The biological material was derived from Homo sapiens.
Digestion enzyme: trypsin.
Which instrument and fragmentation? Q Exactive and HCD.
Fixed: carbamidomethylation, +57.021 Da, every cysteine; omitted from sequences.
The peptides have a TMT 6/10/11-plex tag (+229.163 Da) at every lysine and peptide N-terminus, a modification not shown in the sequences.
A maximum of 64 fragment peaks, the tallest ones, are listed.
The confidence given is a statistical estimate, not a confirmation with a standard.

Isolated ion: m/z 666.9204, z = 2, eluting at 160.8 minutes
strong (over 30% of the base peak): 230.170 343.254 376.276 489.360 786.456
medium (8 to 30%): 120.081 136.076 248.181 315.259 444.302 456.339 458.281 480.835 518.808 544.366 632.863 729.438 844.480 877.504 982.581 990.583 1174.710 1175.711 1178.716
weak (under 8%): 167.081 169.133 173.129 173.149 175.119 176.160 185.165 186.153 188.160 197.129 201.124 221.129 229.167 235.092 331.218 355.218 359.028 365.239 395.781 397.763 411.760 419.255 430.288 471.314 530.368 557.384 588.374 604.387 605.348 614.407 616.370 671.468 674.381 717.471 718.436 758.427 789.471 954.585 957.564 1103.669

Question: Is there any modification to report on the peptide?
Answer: No modifications to list.

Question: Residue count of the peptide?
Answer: A total of 7 residues.

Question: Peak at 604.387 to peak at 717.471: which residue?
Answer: The gap is 113.084, which matches leucine or isoleucine (L/I), residue mass 113.084.

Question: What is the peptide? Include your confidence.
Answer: IICLDLK
Match probability: 99%

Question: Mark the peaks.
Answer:
230.170 whole tag
315.259 a1
343.254 b1
376.276 y1
456.339 b2
489.360 y2
588.374 a3
604.387 y3
616.370 b3
717.471 y4
844.480 b5
877.504 y5
957.564 b6
990.583 y6